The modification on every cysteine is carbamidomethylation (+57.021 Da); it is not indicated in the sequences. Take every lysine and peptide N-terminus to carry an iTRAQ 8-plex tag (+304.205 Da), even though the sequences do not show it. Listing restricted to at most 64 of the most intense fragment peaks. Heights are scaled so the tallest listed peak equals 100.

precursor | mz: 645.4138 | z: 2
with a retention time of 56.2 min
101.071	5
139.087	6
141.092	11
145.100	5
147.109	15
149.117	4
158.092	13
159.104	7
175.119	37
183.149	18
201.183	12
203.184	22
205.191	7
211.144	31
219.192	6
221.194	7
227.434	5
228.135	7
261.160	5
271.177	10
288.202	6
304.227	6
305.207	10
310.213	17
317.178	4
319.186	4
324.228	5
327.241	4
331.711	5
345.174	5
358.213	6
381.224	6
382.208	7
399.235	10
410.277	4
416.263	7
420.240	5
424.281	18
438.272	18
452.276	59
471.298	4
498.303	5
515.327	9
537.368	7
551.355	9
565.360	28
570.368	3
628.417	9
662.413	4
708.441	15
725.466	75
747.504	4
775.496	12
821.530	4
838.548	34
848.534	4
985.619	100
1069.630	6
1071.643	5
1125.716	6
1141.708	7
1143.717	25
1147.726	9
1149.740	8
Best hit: FLPLVQLR (prob. 0.99)
Modified residues: only the fixed ones | Elemental formula: C55[13C]7H104N15[15N]O13 | Calculated monoisotopic mass: 1288.8174 Da | Intensity explained: 69% | Backbone bonds with an ion: 7 of 7 | Protein match: Hydroxysteroid 17-beta dehydrogenase 1 (HSD17B1, A0A8C2P600) | Residues: 568-575
Annotation:
985.619 b(6)-NH3
725.466 y(6)
452.276 b(1)
175.119 y(1)
838.548 y(7)
211.144 internal LP
565.360 b(2)
424.281 a(1)
183.149 internal LP-CO
438.272 internal PLVQ
310.213 internal PLV
708.441 y(6)-NH3
158.092 y(1)-NH3
775.496 b(4)
271.177 y(2)-NH3
399.235 y(3)-NH3
551.355 internal PLVQL
515.327 y(4)
628.417 y(5)
228.135 internal VQ
416.263 y(3)
537.368 a(2)
288.202 y(2)
101.071 imm Q
498.303 y(4)-NH3
324.228 internal LPL
662.413 b(3)
821.530 y(7)-NH3
747.504 a(4)

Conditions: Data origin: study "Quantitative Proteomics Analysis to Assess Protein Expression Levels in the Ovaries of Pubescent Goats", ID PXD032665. The sample material stems from Capra hircus. The protein sample was treated with trypsin for digestion. Acquired on Q Exactive HF.